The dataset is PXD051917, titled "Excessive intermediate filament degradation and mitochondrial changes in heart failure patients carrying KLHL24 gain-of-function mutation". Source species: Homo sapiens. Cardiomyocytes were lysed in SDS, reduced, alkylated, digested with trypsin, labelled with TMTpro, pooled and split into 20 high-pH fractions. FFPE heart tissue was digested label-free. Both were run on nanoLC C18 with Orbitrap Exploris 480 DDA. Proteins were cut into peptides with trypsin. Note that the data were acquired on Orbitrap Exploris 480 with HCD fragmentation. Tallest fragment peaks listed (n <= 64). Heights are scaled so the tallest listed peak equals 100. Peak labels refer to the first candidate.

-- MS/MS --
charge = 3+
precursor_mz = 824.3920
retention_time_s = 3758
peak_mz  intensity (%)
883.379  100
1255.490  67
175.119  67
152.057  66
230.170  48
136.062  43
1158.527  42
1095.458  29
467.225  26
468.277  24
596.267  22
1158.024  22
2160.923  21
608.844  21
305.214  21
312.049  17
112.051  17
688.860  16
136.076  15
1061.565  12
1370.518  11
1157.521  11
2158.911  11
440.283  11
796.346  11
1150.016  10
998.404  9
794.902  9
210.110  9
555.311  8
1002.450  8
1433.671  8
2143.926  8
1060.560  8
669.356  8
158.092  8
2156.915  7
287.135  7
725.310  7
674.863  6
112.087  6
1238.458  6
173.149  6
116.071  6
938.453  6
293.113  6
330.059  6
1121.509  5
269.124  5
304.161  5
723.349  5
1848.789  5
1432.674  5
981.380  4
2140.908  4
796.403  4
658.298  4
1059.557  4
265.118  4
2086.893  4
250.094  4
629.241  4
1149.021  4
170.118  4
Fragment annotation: 175.119 [y1 +R], 304.161 [y2 +E], 467.225 [y3 +Y], 596.267 [y4 +E], 725.310 [y5 +E], 796.346 [y6 +A], 883.379 [y7 +S], 998.404 [y8 +D], 1095.458 [y9 +P], 1255.490 [y10 +C[Carbamidomethyl]], 1370.518 [y11 +D], 1002.450 [y14++ +SNK[TMTpro]], 468.277 [b1 +[TMTpro]-Y], 555.311 [b2 +S], 669.356 [b3 +N], 608.844 [b5++ +K[TMTpro]D], 688.860 [b6++ +C[Carbamidomethyl]], 794.902 [b8++ +PD], 938.453 [b11++ +SAE], 1149.021 [b14++ +EYE], 158.092 [y1-NH3], 287.135 [y2-NH3], 981.380 [y8-NH3], 1238.458 [y10-NH3], 440.283 [a1], 265.118 [internal EY-CO], 293.113 [internal EY], 629.241 [internal PDSAEE], 112.087 [imm(R-NH3)], 136.076 [imm(Y)], 305.214 [cleaved tag]
Best candidate: [TMTpro]-YSNK[TMTpro]DC[Carbamidomethyl]PDSAEEYER
Match confidence: almost certain, 99%
Error: -1.0 ppm | Intensity explained: 56% | Bonds covered: 14 of 14 | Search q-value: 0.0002 | Source protein: Cytoplasmic FMR1-interacting protein 1 (CYFIP1, Q7L576) | Residues: 423-437 | Organism: Homo sapiens | Order taken from the database: none